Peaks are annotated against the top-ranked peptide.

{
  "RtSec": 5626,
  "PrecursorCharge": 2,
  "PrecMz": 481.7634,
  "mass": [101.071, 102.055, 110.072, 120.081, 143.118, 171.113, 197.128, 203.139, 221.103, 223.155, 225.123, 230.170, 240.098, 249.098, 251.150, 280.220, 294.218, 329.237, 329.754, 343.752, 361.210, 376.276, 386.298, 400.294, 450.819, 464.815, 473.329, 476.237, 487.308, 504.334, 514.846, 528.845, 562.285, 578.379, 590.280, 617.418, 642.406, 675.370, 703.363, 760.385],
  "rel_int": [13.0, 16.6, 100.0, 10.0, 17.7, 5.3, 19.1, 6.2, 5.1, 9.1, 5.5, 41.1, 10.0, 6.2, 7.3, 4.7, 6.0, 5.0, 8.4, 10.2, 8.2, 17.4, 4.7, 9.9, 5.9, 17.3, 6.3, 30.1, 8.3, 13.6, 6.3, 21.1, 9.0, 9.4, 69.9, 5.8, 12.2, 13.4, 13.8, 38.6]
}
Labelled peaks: 203.139 is y2 | 230.170 is intact tag | 361.210 is b1 | 476.237 is b2 | 562.285 is a3 | 590.280 is b3 | 675.370 is a4 | 703.363 is b4 | 760.385 is b5
Hits:
  [TMT6plex]-MDNLGLA (confidence 95%)
Modified residues: a TMT 6/10/11-plex tag on the N-terminus
Monoisotopic mass: 961.5106 Da
Mass error: +1.8 ppm
Bonds covered: 5 of 6
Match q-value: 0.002
Source protein: Complement C3 (C3, A0A8C0NYP3)
Protein positions: 791-797
Species: Canis lupus
Measured neutral mass: 961.512 Da
Cleavage: one end was not made by the enzyme
Residues whose order the peaks leave open: L6-A7

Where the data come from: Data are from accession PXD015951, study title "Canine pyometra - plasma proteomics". The specimen is from Canis lupus familiaris. Conditions of this sample: material: blood plasma. Enzyme used for proteolysis: trypsin. The data come from Q Exactive Plus.